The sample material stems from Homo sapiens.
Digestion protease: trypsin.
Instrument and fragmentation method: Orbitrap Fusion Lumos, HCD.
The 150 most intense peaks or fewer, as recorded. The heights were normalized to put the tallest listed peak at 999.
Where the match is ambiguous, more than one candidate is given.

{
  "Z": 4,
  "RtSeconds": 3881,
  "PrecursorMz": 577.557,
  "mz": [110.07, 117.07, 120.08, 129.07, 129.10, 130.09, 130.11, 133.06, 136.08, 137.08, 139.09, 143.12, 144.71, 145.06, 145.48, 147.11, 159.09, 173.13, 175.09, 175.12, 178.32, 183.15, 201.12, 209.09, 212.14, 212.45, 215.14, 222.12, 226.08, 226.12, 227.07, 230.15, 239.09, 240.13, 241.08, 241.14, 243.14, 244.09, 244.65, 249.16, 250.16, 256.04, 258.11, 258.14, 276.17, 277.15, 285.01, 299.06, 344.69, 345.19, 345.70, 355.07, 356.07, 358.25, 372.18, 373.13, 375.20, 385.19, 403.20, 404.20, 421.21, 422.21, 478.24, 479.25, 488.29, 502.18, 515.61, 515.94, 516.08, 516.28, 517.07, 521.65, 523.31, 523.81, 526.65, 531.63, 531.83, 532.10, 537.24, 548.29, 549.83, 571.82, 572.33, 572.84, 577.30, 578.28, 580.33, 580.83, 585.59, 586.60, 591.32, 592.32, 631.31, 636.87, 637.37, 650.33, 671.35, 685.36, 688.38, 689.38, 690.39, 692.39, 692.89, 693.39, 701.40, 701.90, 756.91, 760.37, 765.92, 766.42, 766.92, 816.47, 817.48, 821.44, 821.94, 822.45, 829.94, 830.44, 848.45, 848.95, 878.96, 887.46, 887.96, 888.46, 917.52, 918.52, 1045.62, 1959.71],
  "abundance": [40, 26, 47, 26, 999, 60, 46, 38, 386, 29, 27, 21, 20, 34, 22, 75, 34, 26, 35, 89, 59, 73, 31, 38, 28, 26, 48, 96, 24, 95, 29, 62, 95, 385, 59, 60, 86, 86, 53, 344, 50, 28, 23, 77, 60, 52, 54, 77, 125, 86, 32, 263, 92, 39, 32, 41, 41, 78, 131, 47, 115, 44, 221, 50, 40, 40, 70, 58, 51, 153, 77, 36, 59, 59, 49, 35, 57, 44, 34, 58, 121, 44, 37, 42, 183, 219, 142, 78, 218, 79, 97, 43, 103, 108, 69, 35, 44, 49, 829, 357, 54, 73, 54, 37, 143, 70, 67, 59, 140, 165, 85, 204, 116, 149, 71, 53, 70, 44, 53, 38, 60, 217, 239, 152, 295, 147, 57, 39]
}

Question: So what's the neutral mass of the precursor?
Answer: Result 2306.199 Da; calc: (m/z − 1.00728) × 4.

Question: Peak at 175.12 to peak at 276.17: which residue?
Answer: Gap 101.05: threonine (T), residue mass 101.05.

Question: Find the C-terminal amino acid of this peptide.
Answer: R, that is, arginine.

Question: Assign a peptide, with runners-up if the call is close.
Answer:
1) EKYIDQEELNKTKPIW[Oxidation]TR: 90%

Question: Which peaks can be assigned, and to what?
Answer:
m/z 136.08: Imm-Y
m/z 137.08: Imm-Y+i
m/z 159.09: Imm-W
m/z 175.12: y1
m/z 230.15: a2
m/z 240.13: b2-H2O
m/z 241.14: b2-H2O+i
m/z 243.14: internal NK
m/z 244.09: internal DQ
m/z 249.16: internal YI-CO
m/z 250.16: internal YI-CO+i
m/z 258.14: b2
m/z 276.17: y2
m/z 277.15: internal YI
m/z 344.69: y5²⁺
m/z 345.19: y5²⁺+i
m/z 345.70: y5²⁺+2i
m/z 358.25: internal KTK
m/z 372.18: internal EEL
m/z 373.13: internal DQE
m/z 403.20: b3-H2O
m/z 404.20: b3-H2O+i
m/z 421.21: b3
m/z 422.21: b3+i
m/z 478.24: y3
m/z 479.25: y3+i
m/z 502.18: internal DQEE
m/z 516.28: b4-H2O
m/z 523.31: y8²⁺
m/z 523.81: y8²⁺+i
m/z 571.82: y9-NH3²⁺
m/z 572.33: y9-NH3²⁺+i
m/z 580.33: y9²⁺
m/z 580.83: y9²⁺+i
m/z 591.32: y4
m/z 631.31: b5-H2O
m/z 636.87: y10²⁺
m/z 637.37: y10²⁺+i
m/z 671.35: y5-NH3
m/z 688.38: y5
m/z 689.38: y5+i
m/z 690.39: y5+2i
m/z 692.39: y11-H2O²⁺
m/z 692.89: y11-H2O²⁺+i
m/z 693.39: y11-H2O²⁺+2i
m/z 701.40: y11²⁺
m/z 701.90: y11²⁺+i
m/z 756.91: y12-H2O²⁺
m/z 765.92: y12²⁺
m/z 766.42: y12²⁺+i
m/z 766.92: y12²⁺+2i
m/z 816.47: y6
m/z 817.48: y6+i
m/z 821.44: y13-NH3²⁺
m/z 821.94: y13-NH3²⁺+i
m/z 829.94: y13²⁺
m/z 830.44: y13²⁺+i
m/z 887.46: y14²⁺
m/z 887.96: y14²⁺+i
m/z 888.46: y14²⁺+2i
m/z 917.52: y7
m/z 918.52: y7+i
m/z 1045.62: y8